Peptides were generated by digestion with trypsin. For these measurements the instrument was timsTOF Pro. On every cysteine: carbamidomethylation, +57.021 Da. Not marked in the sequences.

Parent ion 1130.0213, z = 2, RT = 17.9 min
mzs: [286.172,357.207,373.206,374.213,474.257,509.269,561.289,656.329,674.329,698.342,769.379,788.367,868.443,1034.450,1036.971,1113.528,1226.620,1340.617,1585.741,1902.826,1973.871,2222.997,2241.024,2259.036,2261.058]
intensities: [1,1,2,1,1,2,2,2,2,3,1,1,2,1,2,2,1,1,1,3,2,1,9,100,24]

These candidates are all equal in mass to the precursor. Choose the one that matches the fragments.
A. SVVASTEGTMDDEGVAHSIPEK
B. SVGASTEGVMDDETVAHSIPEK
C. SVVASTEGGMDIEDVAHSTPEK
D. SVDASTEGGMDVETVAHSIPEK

SVVASTEGGMDIEDVAHSTPEK, candidate C. Count of matched b and y ions: 8 for A, 5 for B, 16 for C and 2 for D.

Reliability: 0.99
Ions assigned: 373.206 y3 | 474.257 y4 | 561.289 y5 | 698.342 y6 | 769.379 y7 | 868.443 y8 | 1340.617 y12 | 1585.741 y15 | 1902.826 y18 | 1973.871 y19 | 1036.971 y20(2+) | 286.172 b3 | 357.207 b4 | 674.329 b7 | 788.367 b9 | 1034.450 b11 | 656.329 b7-18 | 2259.036 prec